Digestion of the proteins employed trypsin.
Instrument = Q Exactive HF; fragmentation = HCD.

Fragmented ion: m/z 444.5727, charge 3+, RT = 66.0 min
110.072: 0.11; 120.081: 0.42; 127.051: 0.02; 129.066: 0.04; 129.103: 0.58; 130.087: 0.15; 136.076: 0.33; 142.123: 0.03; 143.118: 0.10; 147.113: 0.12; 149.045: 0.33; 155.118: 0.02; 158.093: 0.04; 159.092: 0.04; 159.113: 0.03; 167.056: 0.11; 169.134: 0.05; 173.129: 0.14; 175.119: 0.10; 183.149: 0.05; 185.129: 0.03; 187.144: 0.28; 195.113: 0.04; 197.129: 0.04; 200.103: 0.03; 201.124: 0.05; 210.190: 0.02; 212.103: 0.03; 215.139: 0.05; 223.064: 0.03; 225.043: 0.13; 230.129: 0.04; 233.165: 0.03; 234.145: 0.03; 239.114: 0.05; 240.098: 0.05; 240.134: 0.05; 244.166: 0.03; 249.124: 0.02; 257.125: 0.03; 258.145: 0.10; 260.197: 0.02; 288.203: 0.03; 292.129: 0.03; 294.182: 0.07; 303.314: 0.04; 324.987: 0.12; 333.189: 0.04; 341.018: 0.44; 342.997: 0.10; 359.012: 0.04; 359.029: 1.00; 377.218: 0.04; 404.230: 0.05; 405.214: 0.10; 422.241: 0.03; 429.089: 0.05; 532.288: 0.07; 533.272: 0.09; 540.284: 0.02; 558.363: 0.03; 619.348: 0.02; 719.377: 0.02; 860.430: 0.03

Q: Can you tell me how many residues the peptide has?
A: It has 10 residues.

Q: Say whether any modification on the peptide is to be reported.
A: Modifications to report: none.

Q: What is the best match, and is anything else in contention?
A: {"TIKEFYQQFK": "99%"}

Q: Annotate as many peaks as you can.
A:
| m/z | ion |
|---|---|
| 129.10 | y1-H2O |
| 120.08 | imm. F |
| 136.08 | imm. Y |
| 187.14 | a2 |
| 130.09 | y1-NH3 |
| 147.11 | y1 |
| 405.21 | y3-NH3 |
| 533.27 | y4-NH3 |
| 294.18 | y2 |
| 532.29 | y4-H2O |
| 215.14 | b2 |
| 404.23 | y3-H2O |
| 197.13 | b2-H2O |
| 860.43 | y6 |
| 422.24 | y3 |
| 619.35 | b5 |

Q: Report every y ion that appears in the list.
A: y1, y2, y3 and y6.

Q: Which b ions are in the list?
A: b2 and b5.

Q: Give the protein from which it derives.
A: 24-hydroxycholesterol 7-alpha-hydroxylase (Cyp39a1, Q9JKJ9), residues 189 to 198.

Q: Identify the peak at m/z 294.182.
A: The m/z 294.182 peak is y2, meaning the last 2 residues (FK), charge 1+.